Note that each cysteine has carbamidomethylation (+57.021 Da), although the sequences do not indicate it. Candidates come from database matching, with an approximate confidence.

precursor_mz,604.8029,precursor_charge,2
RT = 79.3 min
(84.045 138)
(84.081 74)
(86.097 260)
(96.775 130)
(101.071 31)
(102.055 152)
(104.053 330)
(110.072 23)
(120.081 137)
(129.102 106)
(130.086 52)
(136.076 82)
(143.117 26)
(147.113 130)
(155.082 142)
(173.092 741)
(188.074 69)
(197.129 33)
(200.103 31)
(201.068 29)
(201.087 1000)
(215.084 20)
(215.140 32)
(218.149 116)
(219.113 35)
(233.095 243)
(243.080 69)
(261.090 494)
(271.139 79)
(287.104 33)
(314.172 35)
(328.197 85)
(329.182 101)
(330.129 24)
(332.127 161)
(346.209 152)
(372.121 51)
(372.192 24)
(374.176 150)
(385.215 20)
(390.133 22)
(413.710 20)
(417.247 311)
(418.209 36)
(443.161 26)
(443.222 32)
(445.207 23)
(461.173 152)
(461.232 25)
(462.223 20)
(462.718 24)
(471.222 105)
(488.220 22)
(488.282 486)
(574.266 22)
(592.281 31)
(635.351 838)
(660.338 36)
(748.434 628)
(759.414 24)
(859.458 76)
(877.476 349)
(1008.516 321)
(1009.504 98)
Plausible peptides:
1. AEMELFAAQAK (0.99)
Formula: C53H85N13O17S; Monoisotopic mass: 1207.5907 Da; Protein's organism: Escherichia coli; Order not fixed by the main ion series: A1-E2
Peak identities: 201.087: b2, 635.351: y6, 173.092: a2, 748.434: y7, 261.090: EM internal, 488.282: y5, 877.476: y8, 104.053: imm M, 1008.516: y9, 417.247: y4, 86.097: imm L/I, 233.095: EM-CO internal, 332.127: b3, 461.173: b4, 102.055: imm E, 346.209: y3, 374.176: MEL internal, 84.045: imm E-H2O, 120.081: imm F, 147.113: y1, 218.149: y2, 129.102: y1-H2O, 329.182: y3-NH3, 328.197: y3-H2O, 271.139: AAQ internal, 84.081: imm K-NH3, 243.080: EM-H2O internal, 130.086: y1-NH3, 372.121: EME-H2O internal, 418.209: FAAQ internal, 219.113: FA internal, 101.071: imm Q, 200.103: AQ internal, 443.161: b4-H2O, 390.133: EME internal

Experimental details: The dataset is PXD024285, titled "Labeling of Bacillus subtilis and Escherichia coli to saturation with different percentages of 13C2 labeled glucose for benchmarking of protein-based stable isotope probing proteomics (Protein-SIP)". Species listed for the study: Escherichia coli and Bacillus subtilis subsp. subtilis 6051-HGW. Sample conditions: strain: K12; material: cells; medium: M9 minimal medium with glucose; treatment: glucose-2-13C labeling; dose: 0% 13C2 glucose (natural abundance). Protease used: trypsin. Fragment spectra were generated by HCD and measured on Q Exactive Plus.